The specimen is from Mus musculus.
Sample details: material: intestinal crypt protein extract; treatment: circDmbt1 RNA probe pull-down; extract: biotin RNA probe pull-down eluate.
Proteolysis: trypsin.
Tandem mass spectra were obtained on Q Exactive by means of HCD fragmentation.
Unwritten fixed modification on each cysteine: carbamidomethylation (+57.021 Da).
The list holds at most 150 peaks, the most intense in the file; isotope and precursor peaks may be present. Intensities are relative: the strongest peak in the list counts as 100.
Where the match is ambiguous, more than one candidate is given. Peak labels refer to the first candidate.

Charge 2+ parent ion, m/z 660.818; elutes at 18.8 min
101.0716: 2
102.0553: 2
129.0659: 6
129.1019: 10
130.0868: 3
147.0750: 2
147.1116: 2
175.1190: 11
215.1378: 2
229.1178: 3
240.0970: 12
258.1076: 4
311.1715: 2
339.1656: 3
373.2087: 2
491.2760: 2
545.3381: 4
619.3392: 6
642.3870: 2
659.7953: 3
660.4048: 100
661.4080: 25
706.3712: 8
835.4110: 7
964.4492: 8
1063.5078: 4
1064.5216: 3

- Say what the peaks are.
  {"147.1116": "y1+", "491.2760": "y5+", "619.3392": "y7+", "706.3712": "y8+", "835.4110": "y9+", "964.4492": "y10+", "1063.5078": "y11+", "258.1076": "b2+", "129.1019": "y1-H2O+", "130.0868": "y1-NH3+", "240.0970": "b2-H2O+", "339.1656": "b3-H2O+", "102.0553": "a1+", "129.0659": "internal GA", "229.1178": "internal VE", "101.0716": "immonium Q"}

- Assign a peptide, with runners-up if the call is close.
  #1 EQVEESGAGSSLK (99%)

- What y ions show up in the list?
  y1, y5, y7, y8, y9, y10 and y11.

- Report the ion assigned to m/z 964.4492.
  The annotation at m/z 964.4492 is y10+, which stands for the last 10 residues (EESGAGSSLK), charge 1+.

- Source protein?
  Golgb1 protein (Golgb1, B2RWW2), residues 948 to 960.

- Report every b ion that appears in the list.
  b2.